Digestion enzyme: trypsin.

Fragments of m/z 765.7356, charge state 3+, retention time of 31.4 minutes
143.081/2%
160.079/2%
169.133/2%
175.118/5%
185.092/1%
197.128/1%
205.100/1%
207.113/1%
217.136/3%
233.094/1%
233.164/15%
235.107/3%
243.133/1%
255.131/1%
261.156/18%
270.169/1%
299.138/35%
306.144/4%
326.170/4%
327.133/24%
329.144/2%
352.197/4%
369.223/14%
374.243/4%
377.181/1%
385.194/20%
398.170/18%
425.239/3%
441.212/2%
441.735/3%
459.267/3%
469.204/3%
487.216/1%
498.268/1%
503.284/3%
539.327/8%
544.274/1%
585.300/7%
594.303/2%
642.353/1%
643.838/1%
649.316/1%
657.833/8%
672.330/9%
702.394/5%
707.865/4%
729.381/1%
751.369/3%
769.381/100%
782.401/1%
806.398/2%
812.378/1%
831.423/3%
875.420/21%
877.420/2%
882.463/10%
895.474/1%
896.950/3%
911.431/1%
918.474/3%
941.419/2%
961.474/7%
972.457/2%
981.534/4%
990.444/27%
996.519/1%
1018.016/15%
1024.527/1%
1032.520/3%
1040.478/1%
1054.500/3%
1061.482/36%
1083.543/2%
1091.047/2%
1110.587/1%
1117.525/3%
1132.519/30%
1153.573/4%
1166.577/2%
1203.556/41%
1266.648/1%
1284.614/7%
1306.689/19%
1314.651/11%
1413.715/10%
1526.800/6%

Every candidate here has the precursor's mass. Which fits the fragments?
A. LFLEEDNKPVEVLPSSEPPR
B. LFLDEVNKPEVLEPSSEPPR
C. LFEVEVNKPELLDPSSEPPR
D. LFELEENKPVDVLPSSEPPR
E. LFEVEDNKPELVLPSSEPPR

A
The number of matched b and y ions is 22 for A, 14 for B, 12 for C, 19 for D and 16 for E.

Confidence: secure, 99%
Explained peaks:
769.381  y7
385.194  y7^2
1306.689  y12
261.156  b2
233.164  a2
1018.016  y18^2
369.223  y3
1314.651  b11
882.463  y8
1413.715  b12
672.330  y6
657.833  b11^2
961.474  y17^2
585.300  y5
1526.800  b13
175.118  y1
374.243  b3
981.534  y9
352.197  y3-NH3
326.170  int. PVE
751.369  y7-H2O
425.239  int. PVEV
896.950  y16^2
503.284  b4
441.735  y8^2
169.133  int. PV-CO
972.457  b8-NH3
1110.587  y10
487.216  int. EDNK
243.133  int. LE
498.268  y4
185.092  int. PS
197.128  int. PV
649.316  b11-NH3^2